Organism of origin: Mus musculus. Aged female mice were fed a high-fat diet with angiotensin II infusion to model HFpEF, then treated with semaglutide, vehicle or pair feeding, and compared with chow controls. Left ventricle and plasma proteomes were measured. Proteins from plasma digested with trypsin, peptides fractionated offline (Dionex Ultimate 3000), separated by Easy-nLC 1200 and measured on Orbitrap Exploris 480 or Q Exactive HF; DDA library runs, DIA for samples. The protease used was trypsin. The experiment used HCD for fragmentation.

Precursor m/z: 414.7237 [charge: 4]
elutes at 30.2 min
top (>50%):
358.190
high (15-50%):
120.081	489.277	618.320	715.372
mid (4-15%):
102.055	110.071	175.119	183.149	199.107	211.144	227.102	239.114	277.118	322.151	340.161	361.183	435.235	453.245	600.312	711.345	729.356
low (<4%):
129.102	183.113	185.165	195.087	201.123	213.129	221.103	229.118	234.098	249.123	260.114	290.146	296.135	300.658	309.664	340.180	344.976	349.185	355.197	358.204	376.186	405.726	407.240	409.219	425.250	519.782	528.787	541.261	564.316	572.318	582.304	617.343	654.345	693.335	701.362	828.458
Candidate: HTTIFEVLPEKADR [0.99]
Modifications: none
Chemical formula: C74H118N20O23
Monoisotopic mass: 1654.8679 Da
Matched intensity: 93%
Cleavages seen: 12 of 13
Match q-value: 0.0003
Neutral mass: 1654.866 Da
Identified fragments: 102.055 -> immonium E, 110.071 -> immonium H, 120.081 -> immonium F, 175.119 -> y1, 183.149 -> int LP-28, 199.107 -> int PE-28, 201.123 -> int EV-28, 211.144 -> int LP, 221.103 -> b2-18, 227.102 -> int PE, 229.118 -> int EV, 239.114 -> b2, 249.123 -> int FE-28, 277.118 -> int FE, 290.146 -> y2, 300.658 -> b5^2, 309.664 -> y5^2, 322.151 -> b3-18, 340.161 -> b3, 349.185 -> y6-18^2, 355.197 -> y12^4, 358.190 -> y6^2, 361.183 -> y3, 376.186 -> int FEV, 405.726 -> y7-18^2, 425.250 -> a4, 435.235 -> b4-18, 453.245 -> b4, 489.277 -> y4, 519.782 -> b9^2, 528.787 -> y9^2, 541.261 -> int PEKAD, 572.318 -> a5, 582.304 -> b5-18, 600.312 -> b5, 618.320 -> y5, 701.362 -> a6, 711.345 -> b6-18, 715.372 -> y6, 729.356 -> b6, 828.458 -> y7